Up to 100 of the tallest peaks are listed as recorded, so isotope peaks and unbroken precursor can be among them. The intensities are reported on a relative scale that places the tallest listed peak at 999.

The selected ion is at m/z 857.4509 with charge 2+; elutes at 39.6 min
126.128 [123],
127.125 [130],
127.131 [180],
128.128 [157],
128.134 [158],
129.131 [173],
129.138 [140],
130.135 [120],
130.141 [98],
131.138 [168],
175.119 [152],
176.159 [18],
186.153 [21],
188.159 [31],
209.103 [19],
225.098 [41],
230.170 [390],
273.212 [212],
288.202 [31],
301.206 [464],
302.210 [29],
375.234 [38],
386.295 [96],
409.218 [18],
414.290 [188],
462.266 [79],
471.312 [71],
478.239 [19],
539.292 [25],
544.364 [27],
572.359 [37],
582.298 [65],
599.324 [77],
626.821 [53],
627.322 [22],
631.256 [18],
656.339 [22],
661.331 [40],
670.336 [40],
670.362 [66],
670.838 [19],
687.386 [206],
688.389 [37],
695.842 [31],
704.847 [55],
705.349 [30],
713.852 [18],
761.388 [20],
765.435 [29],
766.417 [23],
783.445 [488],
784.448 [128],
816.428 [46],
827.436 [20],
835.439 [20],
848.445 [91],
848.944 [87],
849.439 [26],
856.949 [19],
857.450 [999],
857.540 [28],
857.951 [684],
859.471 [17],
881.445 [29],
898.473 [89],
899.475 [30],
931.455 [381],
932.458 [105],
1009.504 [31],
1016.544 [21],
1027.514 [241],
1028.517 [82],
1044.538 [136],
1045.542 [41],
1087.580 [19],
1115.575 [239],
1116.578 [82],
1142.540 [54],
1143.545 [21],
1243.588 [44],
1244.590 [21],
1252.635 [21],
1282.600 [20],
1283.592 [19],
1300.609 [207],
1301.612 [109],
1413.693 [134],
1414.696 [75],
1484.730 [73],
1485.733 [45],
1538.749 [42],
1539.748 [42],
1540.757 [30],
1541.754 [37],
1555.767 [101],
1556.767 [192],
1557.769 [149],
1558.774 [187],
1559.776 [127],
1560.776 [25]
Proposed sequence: [TMT6plex]-AIGTDEDLAHSSIR
Confidence in the match: 99%
Other possibilities: n/a
Calculated mass: 1712.8896 Da
Intensity explained: 87%
Backbone bonds with an ion: 13 of 13
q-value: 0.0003
Protein's organism: Drosophila melanogaster
Observed mass: 1712.887 Da
Order not shown by the fragments: none
Ion assignments: 126.128 -> tag reporter, 127.125 -> tag reporter, 127.131 -> tag reporter, 128.128 -> tag reporter, 128.134 -> tag reporter, 129.131 -> tag reporter, 129.138 -> tag reporter, 130.135 -> tag reporter, 130.141 -> tag reporter, 131.138 -> tag reporter, 175.119 -> y1, 209.103 -> internal-AH, 225.098 -> internal-HS, 230.170 -> tag ion, 273.212 -> a1, 288.202 -> y2, 301.206 -> b1, 302.210 -> b1 M+1, 375.234 -> y3, 386.295 -> a2, 409.218 -> internal-LAHS, 414.290 -> b2, 462.266 -> y4, 471.312 -> b3, 544.364 -> a4, 572.359 -> b4, 582.298 -> y5-17, 599.324 -> y5, 626.821 -> b10^2, 627.322 -> b10^2 M+1, 661.331 -> b11-18^2, 670.336 -> b11^2, 670.362 -> y6, 670.838 -> b11^2 M+1, 687.386 -> b5, 688.389 -> b5 M+1, 704.847 -> b12-18^2, 705.349 -> b12-18^2 M+1, 713.852 -> b12^2, 761.388 -> b13-18^2, 765.435 -> y7-18, 766.417 -> y7-17, 783.445 -> y7, 784.448 -> y7 M+1, 816.428 -> b6, 848.445 -> parent-18^2, 848.944 -> parent-18^2 M+1, 849.439 -> parent-18^2 M+2, 857.450 -> parent^2, 857.951 -> parent^2 M+1, 881.445 -> y8-17, 898.473 -> y8, 899.475 -> y8 M+1, 931.455 -> b7, 932.458 -> b7 M+1, 1009.504 -> y9-18, 1016.544 -> a8, 1027.514 -> y9, 1028.517 -> y9 M+1, 1044.538 -> b8, 1045.542 -> b8 M+1, 1087.580 -> a9, 1115.575 -> b9, 1116.578 -> b9 M+1, 1142.540 -> y10, 1143.545 -> y10 M+1, 1243.588 -> y11, 1244.590 -> y11 M+1, 1252.635 -> b10, 1282.600 -> y12-18, 1300.609 -> y12, 1301.612 -> y12 M+1, 1413.693 -> y13, 1414.696 -> y13 M+1

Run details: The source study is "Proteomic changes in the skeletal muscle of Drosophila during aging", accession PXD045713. The material is from Drosophila melanogaster. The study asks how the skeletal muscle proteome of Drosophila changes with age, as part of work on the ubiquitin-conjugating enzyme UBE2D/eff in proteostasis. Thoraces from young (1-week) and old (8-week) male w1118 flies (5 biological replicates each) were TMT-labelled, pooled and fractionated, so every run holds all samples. The proteins underwent trypsin digestion. Fragmentation was carried out by HCD, with Orbitrap Fusion as the instrument.